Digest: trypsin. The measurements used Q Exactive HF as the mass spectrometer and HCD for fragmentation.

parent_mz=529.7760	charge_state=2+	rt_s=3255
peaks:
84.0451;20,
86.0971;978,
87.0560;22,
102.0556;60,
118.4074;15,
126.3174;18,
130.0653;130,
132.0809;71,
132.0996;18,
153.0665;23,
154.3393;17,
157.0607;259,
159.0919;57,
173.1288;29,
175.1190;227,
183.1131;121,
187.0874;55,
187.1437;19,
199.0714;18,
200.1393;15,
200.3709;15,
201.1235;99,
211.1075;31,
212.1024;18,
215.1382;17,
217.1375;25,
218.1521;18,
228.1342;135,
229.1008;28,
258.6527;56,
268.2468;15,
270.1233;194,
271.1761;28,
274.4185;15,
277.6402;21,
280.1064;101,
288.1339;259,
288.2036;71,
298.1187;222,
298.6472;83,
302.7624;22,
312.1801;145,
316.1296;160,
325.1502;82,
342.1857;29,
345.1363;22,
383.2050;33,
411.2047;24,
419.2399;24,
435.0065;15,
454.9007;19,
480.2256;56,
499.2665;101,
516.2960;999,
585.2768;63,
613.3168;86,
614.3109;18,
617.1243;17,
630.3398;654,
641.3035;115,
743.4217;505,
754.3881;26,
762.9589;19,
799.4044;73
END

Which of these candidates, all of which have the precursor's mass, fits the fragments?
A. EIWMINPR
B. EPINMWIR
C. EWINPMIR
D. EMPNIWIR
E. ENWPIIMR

Candidate C, EWINPMIR. Tally of matched b and y ions: 2 for A, 3 for B, 8 for C, 3 for D and 2 for E.

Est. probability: 0.99
Fragment annotation:
175.1190  y1 +R
288.2036  y2 +I
419.2399  y3 +M
516.2960  y4 +P
258.6527  y4^2
630.3398  y5 +N
743.4217  y6 +I
316.1296  b2 +EW
271.1761  y2-NH3
499.2665  y4-NH3
613.3168  y5-NH3
298.1187  b2-H2O
411.2047  b3-H2O
102.0556  a1
288.1339  a2
200.1393  internal-IN-CO
212.1024  internal-NP
228.1342  internal-IN
229.1008  internal-PM
342.1857  internal-PMI
84.0451  imm. E-H2O
86.0971  imm. L/I
87.0560  imm. N
159.0919  imm. W